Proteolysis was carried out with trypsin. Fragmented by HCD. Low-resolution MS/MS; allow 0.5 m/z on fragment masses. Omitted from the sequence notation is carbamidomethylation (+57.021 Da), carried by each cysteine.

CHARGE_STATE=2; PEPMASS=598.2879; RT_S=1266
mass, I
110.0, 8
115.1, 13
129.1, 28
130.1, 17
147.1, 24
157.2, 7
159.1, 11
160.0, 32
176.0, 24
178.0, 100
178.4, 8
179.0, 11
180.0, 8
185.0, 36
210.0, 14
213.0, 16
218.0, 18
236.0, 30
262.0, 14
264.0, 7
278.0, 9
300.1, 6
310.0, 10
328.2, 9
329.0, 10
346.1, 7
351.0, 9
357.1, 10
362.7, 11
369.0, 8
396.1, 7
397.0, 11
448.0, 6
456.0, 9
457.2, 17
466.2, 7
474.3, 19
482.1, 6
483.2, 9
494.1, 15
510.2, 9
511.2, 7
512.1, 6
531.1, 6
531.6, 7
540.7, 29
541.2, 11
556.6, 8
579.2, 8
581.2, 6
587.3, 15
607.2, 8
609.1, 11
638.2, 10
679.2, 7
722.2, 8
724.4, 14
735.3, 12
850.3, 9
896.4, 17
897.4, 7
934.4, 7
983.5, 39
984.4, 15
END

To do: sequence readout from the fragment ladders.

Precursor m/z 598.2879 at 2+ works out to 1194.561 Da neutral mass.

y series, read from the C-terminus, beginning at water plus a proton (19.018):
y1 147.1: +128.1 = K/Q
y2 218.0: +70.9 = A
y3 346.1: +128.1 = K/Q
y4 474.3: +128.2 = K/Q
y5 587.3: +113.0 = L/I
y6 724.4: +137.1 = H
y8 896.4: +172.0 = perhaps A + T, or D + G (order unknown)
y9 983.5: +87.1 = S
MH+ exceeds the last y ion by 212.1, corresponding to perhaps D + P, or L/I + V (order unknown)

b series, read from the N-terminus, beginning at a proton (1.007):
b2 213.0: +212.0 = perhaps D + P, or L/I + V (order unknown)
b3 300.1: +87.1 = S
b4 357.1: +57.0 = G
b6 609.1: +252.0 = perhaps D + H (order unknown)
b7 722.2: +113.1 = L/I
b8 850.3: +128.1 = K/Q
From the final b ion to the whole peptide (MH+ minus water): 327.3 = a gap (residues unknown)

b 357.1 plus y 724.4 differs from the neutral mass plus two protons by 115.1 = D

So far the sequence reads [gap 212.0]SGDHL(K/Q)(K/Q)A(K/Q), with masses in place of the unread parts. Each L may be isoleucine.

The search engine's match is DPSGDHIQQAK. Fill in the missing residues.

The gap of 212.0 is DP, calculated 212.080.
Calculated mass 1194.563 Da; observed 1194.561 Da.

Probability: 0.99
Fragment matches: [(110.0, "H immonium"), (129.1, "y1-H2O"), (147.1, "y1"), (185.0, "a2"), (213.0, "b2"), (218.0, "y2"), (300.1, "b3"), (328.2, "y3-H2O"), (346.1, "y3"), (357.1, "b4"), (362.7, "y6++"), (474.3, "y4"), (540.7, "y10++"), (581.2, "a6"), (587.3, "y5"), (609.1, "b6"), (722.2, "b7"), (724.4, "y6"), (850.3, "b8"), (896.4, "y8"), (897.4, "y8 isotope"), (983.5, "y9"), (984.4, "y9 isotope")]